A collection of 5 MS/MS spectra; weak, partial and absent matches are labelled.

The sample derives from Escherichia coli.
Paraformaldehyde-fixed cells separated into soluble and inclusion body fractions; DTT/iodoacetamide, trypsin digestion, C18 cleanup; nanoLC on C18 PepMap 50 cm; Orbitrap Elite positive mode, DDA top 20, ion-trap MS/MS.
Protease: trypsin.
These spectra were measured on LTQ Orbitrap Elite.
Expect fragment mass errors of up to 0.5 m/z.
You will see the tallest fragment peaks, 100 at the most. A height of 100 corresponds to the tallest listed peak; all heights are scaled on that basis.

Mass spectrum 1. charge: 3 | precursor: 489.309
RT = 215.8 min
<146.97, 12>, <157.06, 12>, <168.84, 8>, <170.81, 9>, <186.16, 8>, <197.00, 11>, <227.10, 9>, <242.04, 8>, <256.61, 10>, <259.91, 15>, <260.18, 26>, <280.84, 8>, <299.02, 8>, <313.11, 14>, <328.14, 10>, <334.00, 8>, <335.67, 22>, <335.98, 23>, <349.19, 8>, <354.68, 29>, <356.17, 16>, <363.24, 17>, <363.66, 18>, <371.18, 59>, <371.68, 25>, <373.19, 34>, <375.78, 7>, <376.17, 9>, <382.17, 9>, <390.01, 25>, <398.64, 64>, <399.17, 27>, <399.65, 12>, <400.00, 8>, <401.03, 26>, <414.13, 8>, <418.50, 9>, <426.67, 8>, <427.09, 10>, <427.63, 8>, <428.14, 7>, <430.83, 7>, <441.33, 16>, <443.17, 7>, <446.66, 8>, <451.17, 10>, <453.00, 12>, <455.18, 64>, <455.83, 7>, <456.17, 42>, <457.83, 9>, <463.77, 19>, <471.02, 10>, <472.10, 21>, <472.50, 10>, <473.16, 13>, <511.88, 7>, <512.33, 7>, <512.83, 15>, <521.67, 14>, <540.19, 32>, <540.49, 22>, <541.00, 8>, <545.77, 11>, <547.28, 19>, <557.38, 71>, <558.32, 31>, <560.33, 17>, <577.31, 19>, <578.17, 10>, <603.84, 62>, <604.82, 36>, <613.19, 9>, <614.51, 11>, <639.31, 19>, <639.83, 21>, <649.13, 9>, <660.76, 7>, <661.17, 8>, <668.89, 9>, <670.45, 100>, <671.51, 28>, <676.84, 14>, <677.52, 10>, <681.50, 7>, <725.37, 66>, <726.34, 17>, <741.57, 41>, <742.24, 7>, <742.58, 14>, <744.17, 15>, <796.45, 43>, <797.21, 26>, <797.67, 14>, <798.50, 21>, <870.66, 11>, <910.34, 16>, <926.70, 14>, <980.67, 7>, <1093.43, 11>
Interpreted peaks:
y1 +K	146.97
y2 +L	260.18
y3 +L	373.19
y5 +AL	557.38
y6 +L	670.45
y7 +A	741.57
y7++	371.18
y9++ +GQ	463.77
y12++ +GGI	577.31
y15++ +GAA	676.84
b3 +LGA	242.04
b4 +A	313.11
b7 +GGI	540.19
b8++ +G	299.02
b9 +Q	725.37
b9++	363.24
b10 +A	796.45
b10++	398.64
b11++ +L	455.18
b12 +A	980.67
b13++ +L	547.28
b14++ +L	603.84
y5 isotope	558.32
y6 isotope	671.51
b9 isotope	726.34
Interpretation: LGAAGGIGQALALLLK 0.99
Monoisotopic mass: 1464.9028 Da
Protein match: Malate dehydrogenase (mdh, P61891)
Observed mass: 1464.905 Da

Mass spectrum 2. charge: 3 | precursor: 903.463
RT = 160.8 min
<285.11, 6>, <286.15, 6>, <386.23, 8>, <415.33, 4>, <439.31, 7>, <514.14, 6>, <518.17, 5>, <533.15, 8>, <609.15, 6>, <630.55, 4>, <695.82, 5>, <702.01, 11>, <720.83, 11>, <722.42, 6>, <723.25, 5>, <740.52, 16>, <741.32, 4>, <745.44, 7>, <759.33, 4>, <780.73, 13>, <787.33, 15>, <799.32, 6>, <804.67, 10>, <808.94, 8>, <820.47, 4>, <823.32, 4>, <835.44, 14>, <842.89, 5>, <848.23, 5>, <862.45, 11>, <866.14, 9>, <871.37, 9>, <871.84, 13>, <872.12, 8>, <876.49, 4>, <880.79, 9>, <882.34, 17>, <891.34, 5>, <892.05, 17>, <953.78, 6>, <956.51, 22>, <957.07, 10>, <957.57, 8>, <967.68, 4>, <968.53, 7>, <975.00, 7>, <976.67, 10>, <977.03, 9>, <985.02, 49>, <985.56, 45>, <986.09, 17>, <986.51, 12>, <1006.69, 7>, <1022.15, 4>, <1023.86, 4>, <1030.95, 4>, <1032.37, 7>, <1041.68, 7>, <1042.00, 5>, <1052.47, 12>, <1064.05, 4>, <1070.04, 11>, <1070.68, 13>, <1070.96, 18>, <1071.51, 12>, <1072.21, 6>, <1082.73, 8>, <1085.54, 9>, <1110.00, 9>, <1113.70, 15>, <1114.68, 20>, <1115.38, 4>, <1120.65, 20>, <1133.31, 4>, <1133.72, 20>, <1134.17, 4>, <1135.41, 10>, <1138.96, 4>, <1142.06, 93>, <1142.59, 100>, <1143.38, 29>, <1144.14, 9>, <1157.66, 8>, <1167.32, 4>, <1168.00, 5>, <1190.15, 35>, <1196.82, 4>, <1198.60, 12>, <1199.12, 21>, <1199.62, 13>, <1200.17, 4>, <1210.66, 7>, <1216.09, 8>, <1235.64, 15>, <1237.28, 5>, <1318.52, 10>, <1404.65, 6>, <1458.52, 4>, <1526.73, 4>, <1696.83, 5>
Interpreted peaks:
y4	386.23
y13	1458.52
y15++ +LI	842.89
y18++ +GLG	956.51
y19++ +G	985.02
y20++ +I	1041.68
y21++ +G	1070.04
y22++ +S	1113.70
y23++ +G	1142.06
y24++ +I	1198.60
y27+++ +GAA	866.14
b9	740.52
b12 +GGL	967.68
b19++	880.79
y16-H2O++	862.45
b9-H2O	722.42
y16++ or b19-H2O++	871.37
Interpretation: IGAAIGSGIGGLGLIEENHTSLM[Oxidation]N[Deamidated]GGPR 0.85; alternatively IGAAIGSGIGGLGLIEEN[Deamidated]HTSLM[Oxidation]NGGPR 0.10
The doubt is over which residue is modified.
Monoisotopic mass: 2707.3599 Da
Protein match: 3-oxoacyl-[acyl-carrier-protein] synthase 2 (fabF, P0AAI7)
Observed mass: 2707.367 Da

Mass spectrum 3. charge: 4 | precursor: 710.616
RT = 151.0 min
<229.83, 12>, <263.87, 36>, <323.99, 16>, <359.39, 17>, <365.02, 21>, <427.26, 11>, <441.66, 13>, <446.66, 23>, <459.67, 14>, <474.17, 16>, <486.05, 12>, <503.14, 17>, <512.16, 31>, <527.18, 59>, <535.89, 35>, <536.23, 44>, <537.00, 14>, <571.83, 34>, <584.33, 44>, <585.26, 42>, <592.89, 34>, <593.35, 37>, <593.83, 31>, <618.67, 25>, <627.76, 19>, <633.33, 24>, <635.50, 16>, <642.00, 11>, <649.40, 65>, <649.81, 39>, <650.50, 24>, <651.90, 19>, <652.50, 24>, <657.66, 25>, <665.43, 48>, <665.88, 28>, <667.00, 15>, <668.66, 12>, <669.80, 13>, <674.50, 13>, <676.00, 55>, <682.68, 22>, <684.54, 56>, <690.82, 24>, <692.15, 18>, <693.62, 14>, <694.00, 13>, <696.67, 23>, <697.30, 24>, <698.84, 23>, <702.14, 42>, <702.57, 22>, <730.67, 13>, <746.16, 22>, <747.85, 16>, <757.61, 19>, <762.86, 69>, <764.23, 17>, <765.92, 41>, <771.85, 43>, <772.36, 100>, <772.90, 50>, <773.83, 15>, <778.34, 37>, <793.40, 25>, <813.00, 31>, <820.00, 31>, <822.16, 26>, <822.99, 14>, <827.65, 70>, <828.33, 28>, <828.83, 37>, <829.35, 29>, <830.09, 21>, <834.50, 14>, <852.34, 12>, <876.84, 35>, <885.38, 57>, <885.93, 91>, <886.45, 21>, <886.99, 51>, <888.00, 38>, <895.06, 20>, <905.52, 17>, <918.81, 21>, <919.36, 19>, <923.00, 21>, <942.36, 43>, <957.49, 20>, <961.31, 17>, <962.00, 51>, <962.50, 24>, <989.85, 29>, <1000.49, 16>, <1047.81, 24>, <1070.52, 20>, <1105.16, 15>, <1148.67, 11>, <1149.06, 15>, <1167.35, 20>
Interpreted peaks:
y3 +AIR	359.39
y15++	772.36
y17++ +NI	885.93
y18++ +L	942.36
b4	503.14
b8	957.49
b9 +L	1070.52
b9++	535.89
b10++ +N	592.89
b11++ +I	649.40
b18++	1047.81
b21+++ +GGS	765.92
b7 or y16++	828.33
Interpretation: M[Oxidation]LNKPVEELNIITC[Carbamidomethyl]HLGN[Deamidated]GGSVSAIR 0.65; alternatively M[Oxidation]LNKPVEELN[Deamidated]IITC[Carbamidomethyl]HLGNGGSVSAIR 0.20
The doubt is over which residue is modified.
Protein match: Acetate kinase (ackA, P0A6A5)
Observed mass: 2838.435 Da

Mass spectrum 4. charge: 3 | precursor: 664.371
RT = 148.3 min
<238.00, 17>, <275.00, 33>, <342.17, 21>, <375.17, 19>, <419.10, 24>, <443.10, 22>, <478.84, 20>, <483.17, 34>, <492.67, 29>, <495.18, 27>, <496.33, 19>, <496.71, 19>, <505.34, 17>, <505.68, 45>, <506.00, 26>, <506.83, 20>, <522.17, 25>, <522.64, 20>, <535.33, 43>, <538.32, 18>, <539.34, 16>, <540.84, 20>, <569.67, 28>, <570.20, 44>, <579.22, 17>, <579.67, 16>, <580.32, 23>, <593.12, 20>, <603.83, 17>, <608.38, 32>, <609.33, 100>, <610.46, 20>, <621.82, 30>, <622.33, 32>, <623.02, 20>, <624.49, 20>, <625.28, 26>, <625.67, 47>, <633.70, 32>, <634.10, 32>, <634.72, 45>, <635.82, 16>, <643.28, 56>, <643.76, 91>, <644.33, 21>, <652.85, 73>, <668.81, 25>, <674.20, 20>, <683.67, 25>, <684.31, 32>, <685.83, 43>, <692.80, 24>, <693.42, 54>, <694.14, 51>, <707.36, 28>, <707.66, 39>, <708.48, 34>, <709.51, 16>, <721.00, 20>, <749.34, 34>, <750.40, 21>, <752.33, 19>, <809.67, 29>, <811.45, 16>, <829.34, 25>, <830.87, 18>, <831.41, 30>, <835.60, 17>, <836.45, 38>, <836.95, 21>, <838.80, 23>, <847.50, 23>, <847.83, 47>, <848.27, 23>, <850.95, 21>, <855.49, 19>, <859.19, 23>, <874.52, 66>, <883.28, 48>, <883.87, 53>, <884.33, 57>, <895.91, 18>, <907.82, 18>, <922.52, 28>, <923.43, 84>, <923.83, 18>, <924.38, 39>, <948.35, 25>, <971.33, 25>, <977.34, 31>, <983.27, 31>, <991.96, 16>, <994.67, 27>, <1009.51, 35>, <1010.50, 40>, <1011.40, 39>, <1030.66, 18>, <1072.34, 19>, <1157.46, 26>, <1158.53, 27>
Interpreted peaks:
y3 +AGK	275.00
y5 +FI	535.33
y6 +S	622.33
y7 +A	693.42
y10 +N[Deamidated]GG	922.52
y11 +S	1009.51
y11++	505.68
y13++ +QF	643.28
y15++ +IV	749.34
b6	608.38
b7 +V	707.66
b8 +Q	835.60
b11++ +FSN[Deamidated]	593.12
b14++ +GGA	685.83
b17++ +SFI	859.19
b19++ +AG	923.43
Interpretation: VKAPVIVQFSN[Deamidated]GGASFIAGK 0.95
Monoisotopic mass: 1990.0888 Da
Protein match: Fructose-bisphosphate aldolase class 2 (fbaA, P0AB72)
Observed mass: 1990.091 Da

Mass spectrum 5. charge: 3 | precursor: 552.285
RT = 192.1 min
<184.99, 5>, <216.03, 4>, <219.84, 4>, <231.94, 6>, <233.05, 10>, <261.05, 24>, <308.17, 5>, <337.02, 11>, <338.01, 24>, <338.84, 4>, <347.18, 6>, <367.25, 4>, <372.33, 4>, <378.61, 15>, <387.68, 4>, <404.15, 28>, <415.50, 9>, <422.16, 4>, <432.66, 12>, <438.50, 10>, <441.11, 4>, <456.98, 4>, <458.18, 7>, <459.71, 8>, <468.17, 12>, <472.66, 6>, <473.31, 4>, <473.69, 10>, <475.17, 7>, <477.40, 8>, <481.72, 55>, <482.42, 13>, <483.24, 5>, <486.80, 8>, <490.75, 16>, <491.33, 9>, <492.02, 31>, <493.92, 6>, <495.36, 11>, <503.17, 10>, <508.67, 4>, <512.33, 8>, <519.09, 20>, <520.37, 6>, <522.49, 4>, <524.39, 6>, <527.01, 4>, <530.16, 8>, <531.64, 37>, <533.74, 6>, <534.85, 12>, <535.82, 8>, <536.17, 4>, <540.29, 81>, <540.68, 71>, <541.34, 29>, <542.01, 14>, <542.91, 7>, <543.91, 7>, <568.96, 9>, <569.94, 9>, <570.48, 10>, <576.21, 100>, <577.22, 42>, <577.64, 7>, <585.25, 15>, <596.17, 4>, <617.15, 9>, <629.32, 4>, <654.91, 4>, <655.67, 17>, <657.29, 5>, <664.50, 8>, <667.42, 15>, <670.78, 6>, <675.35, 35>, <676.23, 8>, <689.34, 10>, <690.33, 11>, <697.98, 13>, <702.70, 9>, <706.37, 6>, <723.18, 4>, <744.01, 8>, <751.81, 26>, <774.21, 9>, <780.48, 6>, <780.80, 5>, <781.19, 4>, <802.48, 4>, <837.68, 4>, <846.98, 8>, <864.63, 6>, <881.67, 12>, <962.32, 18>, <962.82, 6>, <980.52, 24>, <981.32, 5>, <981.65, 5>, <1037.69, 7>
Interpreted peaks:
y3 +N[Deamidated]GR	347.18
y4 +G	404.15
y5 +D	519.09
y6 +G	576.21
y7 +V	675.35
y8 +V	774.21
y8++	387.68
y9++ +T	438.50
y14++	697.98
b2 +IF	261.05
b5 +SFT	596.17
b6 +A	667.42
b7 +L	780.48
b9 +TV	980.52
b9++	490.75
b10++ +V	540.29
b11++ +G	568.96
y7-H2O	657.29
b9-H2O++	481.72
b10-H2O++	531.64
a2	233.05
y6 isotope	577.22
y7 isotope	676.23
Interpretation: IFSFTALTVVGDGN[Deamidated]GR 0.90
Monoisotopic mass: 1653.8362 Da
Protein match: Small ribosomal subunit protein uS5 (rpsE, P0A7W3)
Observed mass: 1653.833 Da